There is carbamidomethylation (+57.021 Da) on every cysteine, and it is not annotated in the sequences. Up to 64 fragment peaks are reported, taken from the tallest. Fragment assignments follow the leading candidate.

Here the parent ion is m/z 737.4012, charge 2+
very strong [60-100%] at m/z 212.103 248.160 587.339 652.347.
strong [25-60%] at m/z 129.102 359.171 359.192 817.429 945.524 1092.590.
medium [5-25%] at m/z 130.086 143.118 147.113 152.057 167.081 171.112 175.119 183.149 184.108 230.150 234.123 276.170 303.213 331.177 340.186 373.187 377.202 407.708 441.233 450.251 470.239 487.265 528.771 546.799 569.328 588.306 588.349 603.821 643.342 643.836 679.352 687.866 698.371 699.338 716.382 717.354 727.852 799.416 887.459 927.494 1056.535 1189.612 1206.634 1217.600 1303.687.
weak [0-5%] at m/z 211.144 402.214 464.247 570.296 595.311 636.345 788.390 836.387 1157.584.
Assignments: 147.11 y1 +K, 248.16 y2 +T, 377.20 y3 +E, 587.34 y5 +PI, 716.38 y6 +E, 817.43 y7 +T, 945.52 y8 +K, 1092.59 y9 +F, 546.80 y9²⁺, 1206.63 y10 +N, 603.82 y10²⁺, 1303.69 y11 +P, 652.35 y11²⁺, 687.87 y12²⁺ +A, 171.11 b2 +VA, 887.46 b8, 129.10 y1-H2O, 130.09 y1-NH3, 230.15 y2-H2O, 359.19 y3-H2O, 569.33 y5-H2O, 698.37 y6-H2O, 799.42 y7-H2O, 1189.61 y10-NH3, 595.31 y10-NH3²⁺, 643.34 y11-H2O²⁺, 643.84 y11-NH3²⁺, 679.35 y12-NH3²⁺, 143.12 a2, 183.15 int. PI-CO, 184.11 int. PN-CO, 211.14 int. PI, 212.10 int. PN, 276.17 int. FK, 340.19 int. EPI, 359.17 int. PNF, 441.23 int. TEPI, 487.27 int. PNFK, 717.35 int. PNFKTE
Likeliest peptide: VAPNFKTEPIETK
Posterior probability: 0.99
Also possible: none found
Formula: C67H108N16O21; Monoisotopic mass: 1472.7875 Da; Mass error: +0.2 ppm; Cleavages seen: 11 of 12; Protein match: Remodeling and spacing factor 1 (RSF1, Q96T23); Location: 451-463; Organism: Homo sapiens; Stretches of unproven order: P9-I10

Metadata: The sample derives from Homo sapiens. Sample conditions: clinical group: histologically normal; time: fetal; material: testis; extract: basic reversed-phase peptide fractionation; method: basic reversed-phase fractionation, LTQ Orbitrap Elite; fraction: 19. Proteins were proteolysed with trypsin. Fragmentation by HCD.